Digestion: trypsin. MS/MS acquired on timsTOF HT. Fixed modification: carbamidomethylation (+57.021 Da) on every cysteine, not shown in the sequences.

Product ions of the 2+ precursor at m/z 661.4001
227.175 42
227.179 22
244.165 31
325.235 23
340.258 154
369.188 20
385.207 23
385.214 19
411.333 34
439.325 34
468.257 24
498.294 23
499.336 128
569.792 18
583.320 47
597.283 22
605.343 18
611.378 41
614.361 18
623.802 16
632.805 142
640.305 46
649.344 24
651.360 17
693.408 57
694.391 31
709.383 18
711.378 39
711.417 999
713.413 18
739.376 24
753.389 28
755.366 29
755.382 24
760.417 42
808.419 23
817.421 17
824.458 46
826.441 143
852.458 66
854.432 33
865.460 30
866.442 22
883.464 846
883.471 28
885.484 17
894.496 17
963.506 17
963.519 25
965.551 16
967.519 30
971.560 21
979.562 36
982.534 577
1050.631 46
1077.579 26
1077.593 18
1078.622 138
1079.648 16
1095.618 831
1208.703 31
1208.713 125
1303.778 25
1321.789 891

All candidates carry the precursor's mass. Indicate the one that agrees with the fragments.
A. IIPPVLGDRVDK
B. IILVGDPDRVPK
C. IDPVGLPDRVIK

The peptide is IILVGDPDRVPK (B). b and y ions that find a matching peak: 3 for A, 15 for B and 2 for C.

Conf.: firm
Explained peaks: y2 244.165; y4 499.336; y5 614.361; y6 711.417; y7 826.441; y8 883.464; y9 982.534; y10 1095.618; y11 1208.703; b2 227.175; b3 340.258; b4 439.325; b6 611.378; b9 979.562; b10 1078.622; y6-H2O 693.408; y6-NH3 694.391; y8-H2O 865.460; y8-NH3 866.442; y10-H2O 1077.593; a4 411.333; a10 1050.631; prec 1321.789; internal-PDR 369.188; internal-LVGD 385.207; internal-PDRV 468.257